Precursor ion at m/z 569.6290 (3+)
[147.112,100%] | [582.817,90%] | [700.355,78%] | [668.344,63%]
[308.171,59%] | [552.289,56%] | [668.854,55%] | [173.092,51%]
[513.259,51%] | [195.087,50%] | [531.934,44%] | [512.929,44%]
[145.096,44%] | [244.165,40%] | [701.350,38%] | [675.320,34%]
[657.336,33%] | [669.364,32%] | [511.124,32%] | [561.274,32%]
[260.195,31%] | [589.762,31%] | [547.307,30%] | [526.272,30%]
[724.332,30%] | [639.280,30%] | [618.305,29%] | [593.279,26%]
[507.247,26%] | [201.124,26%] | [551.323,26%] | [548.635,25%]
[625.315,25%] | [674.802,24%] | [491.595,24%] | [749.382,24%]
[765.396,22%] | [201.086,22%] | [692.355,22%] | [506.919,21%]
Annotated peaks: y1 +K (147.112); y2 +L (260.195); y5 +M(+15.99)YV (669.364); y11++ (700.355); y13+++ +GH (531.934); b3 +IGH (308.171); b10++ (593.279); b11++ +Y (674.802); b12++ +V (724.332); y6-NH3 (749.382)
Suggested sequence: IGHSFENRPM(+15.99)YVLK
Estimated confidence: 0.90
Molecular formula: C77H119N21O21S | Precursor error: +2.4 ppm | Intensity explained: 29% | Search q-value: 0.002 | Measured neutral mass: 1705.865 Da

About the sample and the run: The material is from Homo sapiens. The sample: strain: Caco2; material: cell lysate immunoprecipitate. Digestion of the proteins employed trypsin. Mass spectrometer Q Exactive HF, fragmentation HCD.